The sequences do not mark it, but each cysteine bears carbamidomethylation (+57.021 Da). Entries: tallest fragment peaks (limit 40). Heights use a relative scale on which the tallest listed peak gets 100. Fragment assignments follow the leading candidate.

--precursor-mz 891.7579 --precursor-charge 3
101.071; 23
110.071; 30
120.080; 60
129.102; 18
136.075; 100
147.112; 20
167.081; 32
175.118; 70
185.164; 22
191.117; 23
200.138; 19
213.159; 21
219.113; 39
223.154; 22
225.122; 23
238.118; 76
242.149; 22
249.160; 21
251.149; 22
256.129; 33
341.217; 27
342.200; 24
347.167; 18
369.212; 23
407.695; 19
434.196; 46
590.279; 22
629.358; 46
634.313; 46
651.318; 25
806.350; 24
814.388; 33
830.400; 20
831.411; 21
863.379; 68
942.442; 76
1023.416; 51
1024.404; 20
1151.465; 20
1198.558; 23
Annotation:
mz,ion
136.075,immonium Y
942.442,b7
238.118,internal-PSA-H2O
175.118,y1
863.379,y9
1023.416,y10
634.313,y6
434.196,y4
256.129,internal-PSA
814.388,b6
110.071,immonium H
341.217,internal-VLQ
651.318,b5
806.350,y8
101.071,immonium Q
369.212,internal-PSAI
185.164,internal-VI-CO
590.279,b10-H2O 2+
242.149,internal-LQ
213.159,internal-VI
1151.465,y11
407.695,b6 2+
347.167,y3
Assignment: HVIDWYQPSAIVLQCGGDSLSGDR, 0.90
Molecular formula: C116H177N33O38S; Precursor error: -5.0 ppm; Bond coverage: 11 of 23; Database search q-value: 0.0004; Precursor neutral mass: 2672.252 Da

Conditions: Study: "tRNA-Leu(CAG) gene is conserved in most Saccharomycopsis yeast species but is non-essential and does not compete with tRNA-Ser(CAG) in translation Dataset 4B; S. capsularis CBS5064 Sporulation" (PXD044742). Source species: Saccharomycopsis capsularis. The sample: strain: CBS 5064; material: cells; treatment: sporulation conditions; medium: YM agar; time: 24 days at 25 °C. Enzymatic digestion was performed using trypsin. Tandem mass spectra were obtained on Q Exactive by means of HCD fragmentation.